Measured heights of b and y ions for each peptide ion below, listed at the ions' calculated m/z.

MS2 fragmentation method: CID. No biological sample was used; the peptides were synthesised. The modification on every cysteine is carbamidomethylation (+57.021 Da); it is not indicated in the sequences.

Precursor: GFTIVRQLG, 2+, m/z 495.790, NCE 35
189.123	4	y2
205.097	4	b2
306.145	10	b3
317.182	3	y3
337.703	3	b6^2
393.745	15	y7^2
401.732	22	b7^2
419.229	13	b4
458.274	100	b8^2
467.279	10	y8^2
473.283	43	y4
518.297	7	b5
572.352	37	y5
674.398	6	b6
685.436	14	y6
786.483	13	y7
802.457	18	b7

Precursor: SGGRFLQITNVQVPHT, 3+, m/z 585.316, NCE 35
257.124	8	y2
291.156	2	y5^2
340.690	6	y6^2
354.177	55	y3
358.183	2	b4
373.701	17	b7^2
397.711	7	y7^2
430.243	42	b8^2
448.235	29	y8^2
453.246	59	y4
480.767	100	b9^2
504.777	9	y9^2
505.252	12	b5
537.788	77	b10^2
568.807	15	y10^2
618.336	14	b6
625.349	2	y11^2
651.352	43	b12^2
680.373	53	y6
700.886	80	b13^2
746.394	38	b7
749.412	3	b14^2
776.933	8	y13^2
794.416	71	y7
805.444	2	y14^2
817.942	20	b15^2
859.478	31	b8
895.463	28	y8
960.526	12	b9
1008.547	6	y9
1074.569	6	b10
1173.637	2	b11

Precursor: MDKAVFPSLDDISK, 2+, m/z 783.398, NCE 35
234.145	1	y2
347.229	4	y3
375.170	7	b3
446.207	20	b4
462.256	7	y4
545.275	39	b5
577.283	3	y5
660.364	32	y12^2
690.367	2	y6
692.344	50	b6
717.877	4	y13^2
777.399	3	y7
874.452	89	y8
876.428	3	b8
989.512	2	b9
1021.520	100	y9
1104.539	6	b10
1120.589	36	y10
1191.626	25	y11
1219.566	5	b11
1332.650	4	b12
1419.682	2	b13

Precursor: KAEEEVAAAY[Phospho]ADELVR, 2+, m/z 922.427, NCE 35
329.182	3	b3
387.271	7	y3
458.225	5	b4
516.314	31	y4
587.267	9	b5
629.297	2	y11^2
631.341	8	y5
686.336	35	b6
693.819	1	y12^2
702.378	19	y6
729.295	6	b13^2
757.373	37	b7
758.340	14	y13^2
822.861	2	y14^2
828.410	29	b8
858.380	3	y15^2
899.447	24	b9
945.408	40	y7
1016.445	58	y8
1087.482	82	y9
1142.477	11	b10
1158.519	100	y10
1213.514	4	b11
1257.588	33	y11
1328.541	25	b12
1386.630	8	y12
1457.583	6	b13
1515.673	5	y13
1570.667	3	b14
1644.715	2	y14
1669.736	9	b15
1715.752	3	y15

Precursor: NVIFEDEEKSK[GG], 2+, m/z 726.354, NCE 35
214.119	9	b2
261.156	17	y1
327.203	37	b3
348.188	26	y2
425.201	3	y6^2
474.271	9	b4
476.283	23	y3
489.722	3	y7^2
552.764	1	b9^2
563.257	11	y8^2
596.280	5	b10^2
603.314	21	b5
605.325	19	y4
619.799	77	y9^2
669.333	44	y10^2
718.341	56	b6
734.368	6	y5
847.383	5	b7
849.395	42	y6
976.426	19	b8
978.437	37	y7
1104.521	7	b9
1125.506	100	y8
1191.553	23	b10
1238.590	40	y9

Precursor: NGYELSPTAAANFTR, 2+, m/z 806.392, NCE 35
276.167	2	y2
335.135	11	b3
423.235	5	y3
464.178	9	b4
537.278	9	y4
577.262	9	b5
608.315	14	y5
639.328	2	y12^2
664.294	20	b6
679.352	14	y6
720.859	9	y13^2
749.370	7	y14^2
750.389	9	y7
851.437	2	y8
933.431	7	b9
948.490	100	y9
1004.468	7	b10
1035.522	64	y10
1075.505	5	b11
1148.606	20	y11
1189.548	2	b12
1277.648	16	y12
1437.664	2	b14

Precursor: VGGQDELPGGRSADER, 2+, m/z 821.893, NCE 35
304.162	45	y2
457.204	2	b5
472.731	2	y9^2
529.273	7	y10^2
577.258	3	y5
593.794	29	y11^2
651.308	1	y12^2
699.331	2	b7
743.848	5	y14^2
772.358	2	y15^2
790.380	1	y7
910.427	1	b10
944.454	5	y9
1057.538	3	y10
1066.528	3	b11
1186.581	1	y11
1224.597	1	b13
1339.624	100	b14
1468.666	6	b15
1486.688	2	y14